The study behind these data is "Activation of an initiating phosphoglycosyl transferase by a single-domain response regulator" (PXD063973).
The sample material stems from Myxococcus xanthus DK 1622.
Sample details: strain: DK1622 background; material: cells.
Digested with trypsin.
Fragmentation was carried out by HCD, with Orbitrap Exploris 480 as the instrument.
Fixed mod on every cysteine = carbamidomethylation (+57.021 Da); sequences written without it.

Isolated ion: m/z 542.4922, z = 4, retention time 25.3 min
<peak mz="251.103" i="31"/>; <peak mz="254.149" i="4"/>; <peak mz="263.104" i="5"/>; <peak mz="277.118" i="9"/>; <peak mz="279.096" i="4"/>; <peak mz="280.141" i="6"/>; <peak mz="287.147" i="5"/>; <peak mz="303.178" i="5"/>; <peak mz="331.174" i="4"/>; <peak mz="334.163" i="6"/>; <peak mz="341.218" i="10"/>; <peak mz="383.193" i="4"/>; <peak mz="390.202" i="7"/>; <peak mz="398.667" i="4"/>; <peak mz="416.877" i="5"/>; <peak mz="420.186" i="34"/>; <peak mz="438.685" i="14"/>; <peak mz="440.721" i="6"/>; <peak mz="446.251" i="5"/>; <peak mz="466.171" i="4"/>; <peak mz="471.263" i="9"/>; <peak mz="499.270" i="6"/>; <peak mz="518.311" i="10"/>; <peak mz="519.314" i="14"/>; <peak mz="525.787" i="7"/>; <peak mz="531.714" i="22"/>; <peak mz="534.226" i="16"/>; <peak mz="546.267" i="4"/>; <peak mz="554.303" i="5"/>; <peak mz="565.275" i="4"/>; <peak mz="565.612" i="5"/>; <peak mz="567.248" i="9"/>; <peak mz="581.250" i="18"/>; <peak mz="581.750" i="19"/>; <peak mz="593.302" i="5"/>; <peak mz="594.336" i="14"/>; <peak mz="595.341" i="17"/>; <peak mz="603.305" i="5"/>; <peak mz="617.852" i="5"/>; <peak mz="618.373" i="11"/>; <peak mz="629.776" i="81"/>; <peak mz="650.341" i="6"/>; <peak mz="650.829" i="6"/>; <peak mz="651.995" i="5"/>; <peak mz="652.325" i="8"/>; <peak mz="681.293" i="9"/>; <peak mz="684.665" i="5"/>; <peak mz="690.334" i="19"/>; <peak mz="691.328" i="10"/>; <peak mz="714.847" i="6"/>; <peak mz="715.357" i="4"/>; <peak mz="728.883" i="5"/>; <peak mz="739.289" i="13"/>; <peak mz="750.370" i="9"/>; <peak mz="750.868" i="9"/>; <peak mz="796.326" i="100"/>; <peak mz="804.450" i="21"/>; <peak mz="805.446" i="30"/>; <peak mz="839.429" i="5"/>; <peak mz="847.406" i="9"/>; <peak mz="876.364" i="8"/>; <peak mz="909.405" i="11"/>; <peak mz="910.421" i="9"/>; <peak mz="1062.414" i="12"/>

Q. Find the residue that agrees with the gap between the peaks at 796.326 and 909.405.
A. For a gap of 113.079, the match is leucine or isoleucine (L/I), with residue mass 113.084.

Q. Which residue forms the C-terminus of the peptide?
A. Arginine, i.e. R.

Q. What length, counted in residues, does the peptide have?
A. Residue count: 18.

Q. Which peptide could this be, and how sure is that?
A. DRFDFDIPVGEHGDNYDR
Match confidence: very strong, 99%
Not ruled out: nothing close

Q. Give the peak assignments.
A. y4 = 567.248, y6 = 739.289, y7 = 876.364, y7^2+ = 438.685, y9 = 1062.414, y9^2+ = 531.714, y10^2+ = 581.250, y11^2+ = 629.776, y11^3+ = 420.186, b4 = 534.226, b5 = 681.293, b6 = 796.326, b6^2+ = 398.667, b7 = 909.405, YD-CO internal = 251.103, PVG internal = 254.149, FD internal = 263.104, YD internal = 279.096, PVGE internal = 383.193, y10^2+ isotope = 581.750

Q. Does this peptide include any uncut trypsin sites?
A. n = 1; after R2.